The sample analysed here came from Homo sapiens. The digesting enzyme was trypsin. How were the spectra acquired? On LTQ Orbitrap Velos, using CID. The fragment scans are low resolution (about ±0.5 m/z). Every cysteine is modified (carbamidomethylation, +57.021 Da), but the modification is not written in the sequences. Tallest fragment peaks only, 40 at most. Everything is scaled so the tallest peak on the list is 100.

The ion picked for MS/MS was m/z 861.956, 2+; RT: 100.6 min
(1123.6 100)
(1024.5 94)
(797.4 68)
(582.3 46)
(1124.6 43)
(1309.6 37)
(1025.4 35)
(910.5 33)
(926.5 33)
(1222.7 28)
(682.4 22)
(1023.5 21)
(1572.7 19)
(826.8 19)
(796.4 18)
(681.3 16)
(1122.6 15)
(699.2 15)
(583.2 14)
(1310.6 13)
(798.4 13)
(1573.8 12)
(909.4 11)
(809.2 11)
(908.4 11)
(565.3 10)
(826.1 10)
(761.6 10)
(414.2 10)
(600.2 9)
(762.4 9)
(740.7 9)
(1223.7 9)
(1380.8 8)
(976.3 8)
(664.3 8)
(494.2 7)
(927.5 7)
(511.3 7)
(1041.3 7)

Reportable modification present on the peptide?
Yes, the peptide carries a SILAC label on K16.

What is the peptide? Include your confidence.
DLNASVVNIDTSTEIK(+4.03) (very high, 99%)

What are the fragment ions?
b4 414.2 | y4 494.2 | b6-H2O 582.3 | b6 600.2 | y6-H2O 664.3 | b7-H2O 681.3 | y6 682.4 | b7 699.2 | b8-NH3 796.4 | y7 797.4 | y7 13C 798.4 | b9-H2O 908.4 | b9-NH3 909.4 | y8 910.5 | b9 926.5 | b9 13C 927.5 | b10-H2O 1023.5 | y9 1024.5 | y9 13C 1025.4 | b10 1041.3 | y10 1123.6 | y10 13C 1124.6 | y11 1222.7 | y11 13C 1223.7 | y12 1309.6 | y12 13C 1310.6 | y13 1380.8 | b15 1572.7 | b15 13C 1573.8

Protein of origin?
tRNA (32-2'-O)-methyltransferase regulator THADA (THADA, Q6YHU6), residues 1020 to 1035.

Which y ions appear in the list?
y4, y6, y7, y8, y9, y10, y11, y12 and y13.

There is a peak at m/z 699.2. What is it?
m/z 699.2: b7, the first 7 residues (DLNASVV), charge 1+.

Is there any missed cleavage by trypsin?
Missed sites: 0.